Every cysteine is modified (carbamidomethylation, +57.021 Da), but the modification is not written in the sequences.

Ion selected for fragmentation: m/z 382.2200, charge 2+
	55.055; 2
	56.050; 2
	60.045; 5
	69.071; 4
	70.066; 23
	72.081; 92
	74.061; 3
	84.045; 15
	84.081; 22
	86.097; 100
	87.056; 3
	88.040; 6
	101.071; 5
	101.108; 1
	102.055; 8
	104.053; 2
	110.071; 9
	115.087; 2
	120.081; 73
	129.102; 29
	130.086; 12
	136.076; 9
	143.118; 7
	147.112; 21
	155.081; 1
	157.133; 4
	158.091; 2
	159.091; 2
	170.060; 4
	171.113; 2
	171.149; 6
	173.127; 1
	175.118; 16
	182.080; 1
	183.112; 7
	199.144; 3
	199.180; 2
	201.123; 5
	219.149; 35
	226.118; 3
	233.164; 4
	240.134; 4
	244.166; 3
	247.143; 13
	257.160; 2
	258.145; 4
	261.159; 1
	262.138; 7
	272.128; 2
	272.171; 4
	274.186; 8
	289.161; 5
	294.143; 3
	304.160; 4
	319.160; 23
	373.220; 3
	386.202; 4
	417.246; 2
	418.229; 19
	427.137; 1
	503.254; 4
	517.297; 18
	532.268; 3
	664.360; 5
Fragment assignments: y1 at 147.11, y2 at 262.14, y3 at 319.16, y4 at 418.23, y5 at 517.30, y6 at 664.36, b2 at 247.14, y1-H2O at 129.10, y1-NH3 at 130.09, a2 at 219.15, p-H2O++ at 373.22, internal VV-CO at 171.15, internal VV at 199.14, immonium V at 72.08, immonium K-NH3 at 84.08, immonium D at 88.04, immonium K at 101.11, immonium F at 120.08
Rank 1: VFVVGDK
How sure: secure, 99%
PTMs: none
Mass error: -2.8 ppm
Intensity explained: 56%
Bonds covered: 6 of 6

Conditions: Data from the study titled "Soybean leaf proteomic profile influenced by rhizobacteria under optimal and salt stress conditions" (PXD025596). The specimen is from Glycine max. Recorded for this sample: material: leaf; setting: growth chamber, vermiculite; time: 28 days after planting. The proteins were cleaved with trypsin. Run on Q Exactive HF.